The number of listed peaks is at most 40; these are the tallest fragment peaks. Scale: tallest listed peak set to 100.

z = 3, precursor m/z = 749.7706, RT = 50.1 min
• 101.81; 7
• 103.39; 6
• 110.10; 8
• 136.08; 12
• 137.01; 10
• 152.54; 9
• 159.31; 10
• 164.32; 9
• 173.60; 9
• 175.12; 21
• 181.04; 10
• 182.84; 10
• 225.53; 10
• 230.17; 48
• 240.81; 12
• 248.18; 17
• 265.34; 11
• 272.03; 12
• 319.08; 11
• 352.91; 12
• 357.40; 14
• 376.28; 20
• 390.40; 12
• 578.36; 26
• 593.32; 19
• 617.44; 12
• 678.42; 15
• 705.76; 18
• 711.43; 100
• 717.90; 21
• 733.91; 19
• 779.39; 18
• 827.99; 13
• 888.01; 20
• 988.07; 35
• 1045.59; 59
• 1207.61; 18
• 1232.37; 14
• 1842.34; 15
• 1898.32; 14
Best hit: DK(tmt)PLK(tmt)DVTIADC(cam)GK(tmt), 99%
Mods: a TMT 6/10/11-plex tag on K2, a TMT 6/10/11-plex tag on K5, carbamidomethylation on C12 and a TMT 6/10/11-plex tag on K14 | Chemical formula: C90[13C]12H174N21[15N]3O29S | Monoisotopic mass: 2246.2913 Da | Explained intensity: 40% | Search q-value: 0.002 | Protein: Peptidyl-prolyl cis-trans isomerase (PPIB, G3XEW6) | Protein's organism: Felis catus | Precursor neutral mass: 2246.290 Da | Order not shown by the fragments: P3-K5, V7-T8, A10-D11, C12-G13
Fragment assignments: 376.28 [y1], 593.32 [y3], 779.39 [y5], 1207.61 [y9], 888.01 [y12^2], 711.43 [y13^3], 578.36 [b6^2], 678.42 [b8^2], 827.99 [b11^2], 230.17 [intact tag]

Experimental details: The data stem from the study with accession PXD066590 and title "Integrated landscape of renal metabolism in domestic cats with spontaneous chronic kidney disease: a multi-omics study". Sample source (organism): Felis catus. Sample details: material: kidney medulla. Protease: trypsin. Instrument of acquisition: Orbitrap Fusion Lumos.